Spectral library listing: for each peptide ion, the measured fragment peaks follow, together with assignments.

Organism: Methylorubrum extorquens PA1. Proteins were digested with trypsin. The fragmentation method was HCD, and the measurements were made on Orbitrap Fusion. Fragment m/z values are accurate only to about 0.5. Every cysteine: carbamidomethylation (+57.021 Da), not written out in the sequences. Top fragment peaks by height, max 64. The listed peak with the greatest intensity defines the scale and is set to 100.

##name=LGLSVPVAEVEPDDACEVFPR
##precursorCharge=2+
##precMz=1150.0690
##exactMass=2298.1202
171.2/18[b2+] 214.3/21 220.3/21 232.3/16 240.1/31
257.0/16 268.2/33 272.1/23[y2+] 300.0/18 311.1/25
312.1/15 313.1/25 329.1/18 339.2/88 353.1/25[b4-H2O+]
397.0/22 407.2/19 419.2/20[y3+] 424.2/18 433.2/18
435.3/18 442.1/49 449.7/21 452.4/23[b5-H2O+] 474.3/17
497.3/19 625.5/25 644.9/20 646.2/20 735.5/16
745.9/15 766.6/18 878.7/19[y7+] 885.0/25 898.3/23
915.2/23 916.0/24 943.6/17 958.4/24 964.8/33[y17++]
967.3/20 987.2/16 1028.5/27 1032.9/15 1088.9/30
1115.1/16 1121.9/31 1127.5/28 1131.2/16 1137.7/23
1141.3/40[prec-H2O++] 1142.1/18 1143.6/21 1186.5/16 1205.6/100[y10+]
1206.7/40[y10+ 13C] 1233.9/26 1303.9/19 1334.7/34[y11+] 1346.8/16
1433.1/15 1434.0/29 1508.4/16 1562.8/18[y13+]
Probability: 0.99

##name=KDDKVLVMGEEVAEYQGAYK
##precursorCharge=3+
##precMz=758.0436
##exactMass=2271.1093
129.1/29[y1-H2O+] 175.2/15 185.2/27 200.4/15 229.1/18
254.2/17 255.0/22 272.0/49 309.2/15 336.2/29
383.9/17 398.1/18 412.1/15 428.4/19 429.6/16
438.0/26[y4+] 516.5/16 520.8/19 543.0/27 549.2/30[b10-H2O++ or y5-NH3+]
554.5/17 557.9/25 566.3/16[y5+] 574.4/18 592.4/14
599.9/44 601.5/18 612.4/31[b16+++] 614.2/14 623.1/48[b11++]
623.9/22 637.4/15 656.3/18 657.3/16 659.3/22
672.6/15[b12++ or y12++] 699.7/15 712.7/17 719.0/20 727.3/15
729.3/16[y6+] 730.6/27 731.6/16 734.3/18 740.6/53
746.3/17 747.1/20 749.5/100 774.3/36 798.6/30[b7+]
821.5/15 858.4/42[y7+] 859.6/18[y7+ 13C] 892.1/16 897.6/14
929.4/72[y8+ or b8+] 930.5/60 961.9/26 988.3/16 1029.5/18
1032.2/15 1087.7/58 1127.5/16 1216.7/22
Probability: 0.99

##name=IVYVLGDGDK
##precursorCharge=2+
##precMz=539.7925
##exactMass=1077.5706
129.1/27[y1-H2O+] 136.2/22[imm. Y] 155.0/10 171.1/16 185.1/100[a2+]
213.2/56[b2+] 215.1/11 235.1/20 249.0/11 255.1/8
263.0/18 268.1/9 279.3/10 297.1/8 319.1/18[y3+]
332.0/9 350.8/8 353.4/9 361.1/10 363.1/16
374.9/10 376.3/11[b3+] 393.7/8 404.2/14 412.4/10
414.4/8 417.6/13 440.2/9 475.2/12 476.5/15
480.3/12 482.1/8 488.6/11 491.2/63[y5+] 492.3/11[y5+ 13C]
501.0/15 521.0/8 522.2/23 522.8/20 524.9/12
528.6/16 530.1/21 530.8/73[prec-H2O++] 532.0/14 533.0/12
569.4/15 586.5/9 590.4/9 595.6/17 604.4/43[y6+]
608.5/10 632.0/9 673.8/9 685.8/9 703.4/37[y7+]
720.1/9 734.3/10 750.2/15 755.6/10 763.4/10
866.5/80[y8+] 867.5/16[y8+ 13C] 900.5/9 914.9/8
Probability: 0.99

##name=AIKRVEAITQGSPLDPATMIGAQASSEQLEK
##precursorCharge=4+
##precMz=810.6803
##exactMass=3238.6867
129.2/11 147.2/29[y1+] 169.0/12 173.2/17 201.1/16
252.1/23 258.2/14[y2-H2O+] 290.1/13 414.2/20 517.3/17[y4+]
521.6/13 559.6/18 563.3/11 574.3/17[y11++] 584.3/14[b11++]
605.8/14 611.0/13 617.9/17 646.3/28[y5+] 655.0/41
671.4/23 678.9/30 693.2/20 696.3/15 701.9/11
708.4/21 711.0/84 717.7/13[b21+++] 733.4/35[y6+] 740.7/11
781.3/21 790.7/100[b15++] 795.8/16 799.4/26 801.9/48
805.0/35 807.8/11[b24+++] 813.8/21 820.5/64[y7+] 821.4/17[y7+ 13C]
830.4/10 839.5/11 849.5/22 874.9/30 891.5/43[y8+]
901.9/11 906.1/16 914.6/15 916.2/50[b18-H2O++] 925.2/41[b18++]
936.7/18 937.4/22 938.2/16 955.8/11 966.8/11
981.5/25[b19-H2O++] 990.8/90[b19++] 1002.5/17[y9-NH3+] 1019.4/11[y9+ or y29+++] 1041.8/14
1047.5/14[b20++] 1147.8/11 1176.4/20 1328.3/10
Probability: 0.99